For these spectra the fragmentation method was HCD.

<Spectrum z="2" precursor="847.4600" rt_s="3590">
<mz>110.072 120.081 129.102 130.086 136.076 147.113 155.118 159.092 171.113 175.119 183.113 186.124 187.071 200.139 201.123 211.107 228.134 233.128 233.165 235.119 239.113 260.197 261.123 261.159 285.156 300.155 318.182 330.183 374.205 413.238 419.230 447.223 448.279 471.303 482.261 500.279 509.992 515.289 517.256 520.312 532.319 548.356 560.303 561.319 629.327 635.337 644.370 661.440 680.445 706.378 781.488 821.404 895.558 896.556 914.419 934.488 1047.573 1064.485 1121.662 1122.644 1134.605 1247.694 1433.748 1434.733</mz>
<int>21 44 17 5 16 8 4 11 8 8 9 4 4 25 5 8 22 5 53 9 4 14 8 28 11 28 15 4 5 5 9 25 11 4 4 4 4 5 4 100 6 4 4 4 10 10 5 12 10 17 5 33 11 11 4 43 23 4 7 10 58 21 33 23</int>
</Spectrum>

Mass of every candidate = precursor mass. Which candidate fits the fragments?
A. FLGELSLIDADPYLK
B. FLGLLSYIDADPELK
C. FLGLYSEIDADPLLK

FLGELSLIDADPYLK (A).

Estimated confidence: confident, 99%
Fragment ions:
immonium F 120.081
y1-H2O+ 129.102
y1-NH3+ 130.086
immonium Y 136.076
y1+ 147.113
internal LG 171.113
internal LS-H2O 183.113
internal GE 187.071
internal LS 201.123
internal PY-CO 233.128
a2+ 233.165
y2+ 260.197
internal PY 261.123
b2+ 261.159
internal LGE 300.155
b3+ 318.182
internal PYL 374.205
internal LGEL 413.238
a4+ 419.230
b4+ 447.223
y9-H2O++ 515.289
y4+ 520.312
b5+ 560.303
b6-H2O+ 629.327
y5+ 635.337
y6+ 706.378
y7+ 821.404
y8+ 934.488
y9+ 1047.573
y10+ 1134.605
y11+ 1247.694
y13+ 1433.748